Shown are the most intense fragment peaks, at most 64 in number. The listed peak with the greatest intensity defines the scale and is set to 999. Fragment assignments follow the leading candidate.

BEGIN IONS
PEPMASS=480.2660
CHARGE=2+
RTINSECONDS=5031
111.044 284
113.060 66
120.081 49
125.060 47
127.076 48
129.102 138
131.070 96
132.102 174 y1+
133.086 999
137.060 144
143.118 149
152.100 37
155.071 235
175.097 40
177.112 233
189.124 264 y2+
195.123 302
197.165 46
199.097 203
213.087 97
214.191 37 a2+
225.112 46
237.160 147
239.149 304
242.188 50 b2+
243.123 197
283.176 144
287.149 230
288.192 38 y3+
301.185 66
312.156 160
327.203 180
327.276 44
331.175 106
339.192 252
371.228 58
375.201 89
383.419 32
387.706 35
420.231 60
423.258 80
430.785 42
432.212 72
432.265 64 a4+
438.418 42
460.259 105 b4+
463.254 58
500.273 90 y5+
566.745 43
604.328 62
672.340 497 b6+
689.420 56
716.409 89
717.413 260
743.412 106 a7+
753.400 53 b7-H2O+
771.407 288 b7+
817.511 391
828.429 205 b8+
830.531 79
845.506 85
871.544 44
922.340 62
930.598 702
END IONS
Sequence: KISMPDVGL - 99%
Modifications: none
Molecular formula: C42H74N10O13S
Precursor error: +1.8 ppm
Matched intensity: 21%
Protein's organism: Homo sapiens

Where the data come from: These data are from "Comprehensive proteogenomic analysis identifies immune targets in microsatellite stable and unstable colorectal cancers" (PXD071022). The sample was obtained from Homo sapiens. Recorded for this sample: material: primary tumor tissue (colon); clinical group: mucinous adenocarcinoma; extract: HLA class I peptides (W6/32 immunoprecipitation). No enzymatic digestion preceded the measurement of these peptides. Instrument: Orbitrap Ascend.